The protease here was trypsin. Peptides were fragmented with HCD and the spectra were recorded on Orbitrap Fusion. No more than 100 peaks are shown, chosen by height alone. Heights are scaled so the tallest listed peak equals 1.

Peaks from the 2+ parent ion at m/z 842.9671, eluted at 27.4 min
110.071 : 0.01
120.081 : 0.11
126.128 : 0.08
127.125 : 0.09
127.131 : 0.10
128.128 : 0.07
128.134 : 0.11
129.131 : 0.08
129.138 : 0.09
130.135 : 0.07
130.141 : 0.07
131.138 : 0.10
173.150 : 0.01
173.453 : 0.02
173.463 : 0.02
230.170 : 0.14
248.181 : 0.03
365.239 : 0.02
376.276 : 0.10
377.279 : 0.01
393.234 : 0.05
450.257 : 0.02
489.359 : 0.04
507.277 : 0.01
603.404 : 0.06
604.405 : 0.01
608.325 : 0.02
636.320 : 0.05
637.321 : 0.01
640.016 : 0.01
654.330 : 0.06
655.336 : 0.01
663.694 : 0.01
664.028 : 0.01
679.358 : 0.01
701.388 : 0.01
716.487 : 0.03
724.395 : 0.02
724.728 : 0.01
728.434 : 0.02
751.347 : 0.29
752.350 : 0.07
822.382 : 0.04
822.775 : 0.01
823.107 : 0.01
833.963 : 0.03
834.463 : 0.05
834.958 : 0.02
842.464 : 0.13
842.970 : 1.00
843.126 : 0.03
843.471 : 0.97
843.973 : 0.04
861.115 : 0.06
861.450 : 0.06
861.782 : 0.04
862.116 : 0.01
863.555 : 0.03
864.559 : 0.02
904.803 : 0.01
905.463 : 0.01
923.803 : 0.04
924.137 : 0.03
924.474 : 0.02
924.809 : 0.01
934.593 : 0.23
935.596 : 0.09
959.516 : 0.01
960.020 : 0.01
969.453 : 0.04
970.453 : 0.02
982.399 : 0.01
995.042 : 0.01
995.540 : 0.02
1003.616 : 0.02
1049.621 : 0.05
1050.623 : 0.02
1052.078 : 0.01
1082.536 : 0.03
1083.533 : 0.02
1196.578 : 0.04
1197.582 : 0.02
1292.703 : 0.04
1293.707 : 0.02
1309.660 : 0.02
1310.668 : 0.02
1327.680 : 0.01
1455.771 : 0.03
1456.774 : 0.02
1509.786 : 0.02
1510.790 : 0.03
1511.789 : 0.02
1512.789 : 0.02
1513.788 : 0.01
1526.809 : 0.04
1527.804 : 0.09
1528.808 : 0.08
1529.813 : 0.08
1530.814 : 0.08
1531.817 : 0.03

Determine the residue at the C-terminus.
Lysine, i.e. K.

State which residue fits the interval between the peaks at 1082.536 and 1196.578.
Measured gap 114.042 versus residue mass 114.043: a match to asparagine (N).

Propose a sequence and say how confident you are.
  [+229.1629]-YGGEN[+0.9840]AFINIK[+229.1629] (confidence 99%)

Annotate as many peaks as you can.
376.276: y1, 489.359: y2, 603.404: y3, 716.487: y4, 863.555: y5, 934.593: y6, 1049.621: y7, 1292.703: y10, 393.234: b1, 450.257: b2, 507.277: b3, 636.320: b4, 751.347: b5, 822.382: b6, 969.453: b7, 1082.536: b8, 1196.578: b9, 1309.660: b10, 365.239: a1, 608.325: a4, 833.963: prec-H2O(2+), 834.463: prec-NH3(2+), 842.970: prec(2+), 120.081: F immonium, 230.170: cleaved tag, 126.128: reporter ion, 127.125: reporter ion, 127.131: reporter ion, 128.128: reporter ion, 128.134: reporter ion, 129.131: reporter ion, 129.138: reporter ion, 130.135: reporter ion, 130.141: reporter ion, 131.138: reporter ion, 377.279: y1 isotope, 604.405: y3 isotope, 637.321: b4 isotope, 752.350: b5 isotope, 834.958: prec-NH3(2+) isotope, 843.471: prec(2+) isotope, 843.973: prec(2+) 2nd isotope, 864.559: y5 isotope, 935.596: y6 isotope, 970.453: b7 isotope, 1050.623: y7 isotope, 1083.533: b8 isotope, 1197.582: b9 isotope, 1293.707: y10 isotope, 1310.668: b10 isotope

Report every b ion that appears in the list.
b1, b2, b3, b4, b5, b6, b7, b8, b9 and b10.

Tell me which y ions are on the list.
y1, y2, y3, y4, y5, y6, y7 and y10.

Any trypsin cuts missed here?
None.

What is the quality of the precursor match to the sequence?
The expected m/z is 842.9692, making the error -2.4 ppm.